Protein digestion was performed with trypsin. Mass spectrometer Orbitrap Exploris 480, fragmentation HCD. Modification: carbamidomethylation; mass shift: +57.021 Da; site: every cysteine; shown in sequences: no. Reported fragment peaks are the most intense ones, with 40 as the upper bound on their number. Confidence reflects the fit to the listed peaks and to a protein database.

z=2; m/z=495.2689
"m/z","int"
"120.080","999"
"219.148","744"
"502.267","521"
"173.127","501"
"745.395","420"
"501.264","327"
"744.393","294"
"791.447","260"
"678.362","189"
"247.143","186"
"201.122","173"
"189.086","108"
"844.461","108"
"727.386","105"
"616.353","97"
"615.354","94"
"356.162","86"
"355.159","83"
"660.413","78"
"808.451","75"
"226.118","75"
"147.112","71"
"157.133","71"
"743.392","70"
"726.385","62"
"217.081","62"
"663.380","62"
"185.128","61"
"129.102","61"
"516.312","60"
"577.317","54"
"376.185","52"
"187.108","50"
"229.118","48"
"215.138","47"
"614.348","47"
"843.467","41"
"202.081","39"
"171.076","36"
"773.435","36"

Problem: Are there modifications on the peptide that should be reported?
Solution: None.

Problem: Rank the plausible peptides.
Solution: FVELPGAEK [99%]

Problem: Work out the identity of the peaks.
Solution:
147.112	y1
501.264	y5
614.348	y6
743.392	y7
247.143	b2
376.185	b3
129.102	y1-18
219.148	a2
226.118	int(PGA)
355.159	int(PGAE)
120.080	imm. F

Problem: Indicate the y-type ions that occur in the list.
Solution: y1, y5, y6 and y7.